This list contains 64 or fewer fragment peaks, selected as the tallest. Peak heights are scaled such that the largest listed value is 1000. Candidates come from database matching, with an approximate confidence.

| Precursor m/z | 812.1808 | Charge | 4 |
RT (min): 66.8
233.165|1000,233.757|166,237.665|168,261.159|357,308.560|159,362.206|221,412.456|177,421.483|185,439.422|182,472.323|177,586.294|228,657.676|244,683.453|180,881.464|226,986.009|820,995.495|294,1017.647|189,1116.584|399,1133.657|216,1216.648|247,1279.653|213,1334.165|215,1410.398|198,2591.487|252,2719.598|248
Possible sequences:
1. FITLEPNSLFLPVLLHADMVFYVHTGSGK (prob. 60%)
Measured neutral mass: 3244.694 Da
Annotated peaks: a2 = 233.17, y18++ = 986.01, b2 = 261.16, y9 = 995.50, y18+++ = 657.68, y6 = 586.29, y24+++ = 881.46, b3 = 362.21

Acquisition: Sample origin: Glycine max. The sample: material: seed (soy ingredient); extract: Tris-HCl urea DTT PVPP buffer, tryptic digest. Proteolytic enzyme: trypsin. Instrument: Q Exactive, HCD.